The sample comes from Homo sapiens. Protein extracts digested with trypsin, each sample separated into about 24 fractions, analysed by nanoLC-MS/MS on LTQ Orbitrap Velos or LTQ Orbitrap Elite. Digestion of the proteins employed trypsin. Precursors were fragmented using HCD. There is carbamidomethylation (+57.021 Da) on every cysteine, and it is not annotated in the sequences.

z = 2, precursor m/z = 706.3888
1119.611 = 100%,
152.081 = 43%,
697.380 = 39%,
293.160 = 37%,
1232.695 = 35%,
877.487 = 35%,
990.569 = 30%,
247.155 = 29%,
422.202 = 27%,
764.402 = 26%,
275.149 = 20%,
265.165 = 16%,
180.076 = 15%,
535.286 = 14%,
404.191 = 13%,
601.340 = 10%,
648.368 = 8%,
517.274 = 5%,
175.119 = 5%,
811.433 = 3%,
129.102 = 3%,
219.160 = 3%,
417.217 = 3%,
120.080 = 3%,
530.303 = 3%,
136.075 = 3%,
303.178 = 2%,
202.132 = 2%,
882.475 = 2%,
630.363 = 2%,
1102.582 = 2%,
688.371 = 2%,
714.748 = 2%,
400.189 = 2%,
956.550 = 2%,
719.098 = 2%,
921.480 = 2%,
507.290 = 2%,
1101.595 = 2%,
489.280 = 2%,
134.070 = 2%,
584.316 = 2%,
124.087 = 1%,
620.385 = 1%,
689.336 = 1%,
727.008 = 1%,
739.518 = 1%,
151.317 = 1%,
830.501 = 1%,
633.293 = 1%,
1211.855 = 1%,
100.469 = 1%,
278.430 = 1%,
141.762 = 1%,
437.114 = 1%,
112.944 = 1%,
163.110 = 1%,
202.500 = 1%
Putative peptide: [Acetyl]-HLEIIYAINQR
Confidence: very strong
Lower-ranked matches: none
Mods: acetylation on the N-terminus | Chemical formula: C64H102N18O18 | Theoretical neutral mass: 1410.7619 Da | Share of listed intensity explained: 88% | Bonds covered: 10 of 10 | From protein: Glycogen phosphorylase, brain form (PYGB, P11216) | Organism: Homo sapiens | Stretches of unproven order: none
Interpreted peaks:
1119.611 = 100% y9,
152.081 = 43% a1,
697.380 = 39% prec-H2O++,
293.160 = 37% b2,
1232.695 = 35% y10,
877.487 = 35% y7,
990.569 = 30% y8,
247.155 = 29% ?,
422.202 = 27% b3,
764.402 = 26% y6,
275.149 = 20% b2-H2O,
265.165 = 16% a2,
180.076 = 15% b1,
535.286 = 14% b4,
404.191 = 13% b3-H2O,
601.340 = 10% y5,
648.368 = 8% b5,
517.274 = 5% b4-H2O,
175.119 = 5% y1,
811.433 = 3% b6,
129.102 = 3% ?,
219.160 = 3% ?,
417.217 = 3% y3,
120.080 = 3% ?,
530.303 = 3% y4,
136.075 = 3% imm. Y,
303.178 = 2% y2,
202.132 = 2% ?,
882.475 = 2% b7,
630.363 = 2% b5-H2O,
1102.582 = 2% y9-NH3,
688.371 = 2% ?,
714.748 = 2% ?,
400.189 = 2% y3-NH3,
956.550 = 2% ?,
719.098 = 2% ?,
921.480 = 2% ?,
507.290 = 2% a4,
1101.595 = 2% y9-H2O,
489.280 = 2% b8-H2O++,
134.070 = 2% ?,
584.316 = 2% y5-NH3,
124.087 = 1% ?,
620.385 = 1% ?,
689.336 = 1% ?,
727.008 = 1% ?,
739.518 = 1% ?,
151.317 = 1% ?,
830.501 = 1% ?,
633.293 = 1% ?,
1211.855 = 1% ?,
100.469 = 1% ?,
278.430 = 1% ?,
141.762 = 1% ?,
437.114 = 1% ?,
112.944 = 1% ?,
163.110 = 1% ?,
202.500 = 1% ?